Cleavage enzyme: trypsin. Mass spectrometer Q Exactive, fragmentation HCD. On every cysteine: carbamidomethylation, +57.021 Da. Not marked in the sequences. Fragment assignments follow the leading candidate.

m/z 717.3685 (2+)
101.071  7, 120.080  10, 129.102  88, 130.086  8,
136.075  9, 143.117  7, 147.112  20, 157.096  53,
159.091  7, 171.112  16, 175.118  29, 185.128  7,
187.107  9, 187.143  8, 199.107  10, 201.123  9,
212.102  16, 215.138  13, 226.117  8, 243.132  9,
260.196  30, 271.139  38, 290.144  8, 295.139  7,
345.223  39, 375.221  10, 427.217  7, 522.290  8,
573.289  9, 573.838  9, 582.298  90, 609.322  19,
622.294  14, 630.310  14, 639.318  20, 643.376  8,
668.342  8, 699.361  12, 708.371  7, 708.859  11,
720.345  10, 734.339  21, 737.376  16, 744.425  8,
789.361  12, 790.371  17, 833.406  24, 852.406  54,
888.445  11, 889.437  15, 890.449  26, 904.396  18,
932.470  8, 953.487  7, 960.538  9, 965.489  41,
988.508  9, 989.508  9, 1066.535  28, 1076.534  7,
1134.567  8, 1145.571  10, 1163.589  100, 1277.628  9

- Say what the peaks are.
  101.07 [imm Q] | 120.08 [imm F] | 129.10 [a2] | 130.09 [y1-NH3] | 147.11 [y1] | 157.10 [b2] | 171.11 [int PT-CO] | 187.14 [int TL-CO] | 199.11 [int PT] | 212.10 [int NP] | 215.14 [int TL] | 260.20 [y2] | 271.14 [b3] | 375.22 [y3] | 427.22 [int PTLD] | 522.29 [y4] | 573.29 [y10-H2O++] | 582.30 [y10++] | 609.32 [y5] | 630.31 [y11-H2O++] | 639.32 [y11++] | 737.38 [y6] | 852.41 [y7] | 965.49 [y8] | 1066.54 [y9] | 1145.57 [y10-H2O] | 1163.59 [y10] | 1277.63 [y11]

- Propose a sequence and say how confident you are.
  GVNPTLDQSFDLK - almost certain

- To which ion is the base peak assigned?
  The ion observed at m/z 1163.589 is y10. It represents the last 10 residues (PTLDQSFDLK), charge 1+.

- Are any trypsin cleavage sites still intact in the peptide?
  Zero missed sites.

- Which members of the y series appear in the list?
  y1, y2, y3, y4, y5, y6, y7, y8, y9, y10 and y11.

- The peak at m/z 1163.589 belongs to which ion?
  Ion: y10. m/z: 1163.589. Corresponds to the last 10 residues (PTLDQSFDLK), charge 1+.